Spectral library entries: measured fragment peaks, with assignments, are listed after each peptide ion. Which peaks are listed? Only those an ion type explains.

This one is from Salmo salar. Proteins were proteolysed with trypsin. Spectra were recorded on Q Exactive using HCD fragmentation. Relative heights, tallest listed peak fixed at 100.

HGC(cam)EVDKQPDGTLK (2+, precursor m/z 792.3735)
110.071 100 immonium H
129.102 27 y1-H2O
130.086 10 y1-NH3
147.112 25 y1
167.093 9 a2
195.087 92 b2
260.195 17 y2
355.116 14 b3
361.239 7 y3
371.154 9 int(PDGT)
418.263 59 y4
456.162 9 a4
484.159 18 b4
583.227 22 b5
612.326 14 y6-H2O
630.345 58 y6
653.778 11 b12-H2O++
662.784 9 b12++
698.254 25 b6
723.846 15 y13++
741.378 11 y7-NH3
783.362 23 parent-H2O++
886.487 19 y8
936.392 23 b8-H2O
954.406 14 b8
1100.594 11 y10
1166.470 14 b10
Reliability: 99%

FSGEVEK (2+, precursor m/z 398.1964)
102.055 2 immonium E
120.081 100 immonium F
129.102 5 y1-H2O
130.087 3 y1-NH3
145.061 2 int(SG)
147.113 6 y1
187.071 4 int(GE)
207.113 16 a2
211.108 1 int(EV-H2O)
229.118 4 int(EV)
235.107 3 b2
258.144 7 y2-H2O
274.103 5 int(SGE)
276.156 8 y2
286.142 2 int(GEV)
373.172 3 int(SGEV)
375.223 5 y3
504.264 2 y4
561.288 9 y5
630.308 1 y6-H2O
648.320 19 y6
Reliability: 99%

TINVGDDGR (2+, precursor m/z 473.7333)
158.093 3 y1-NH3
175.118 5 y1
186.124 14 int(NV-CO)
187.144 100 a2
214.119 4 int(NV)
215.139 15 b2
228.134 3 int(IN)
232.140 25 y2
329.182 7 b3
347.167 15 y3
519.216 18 y5
618.284 5 y6
715.298 7 y7-NH3
732.327 31 y7
Reliability: 99%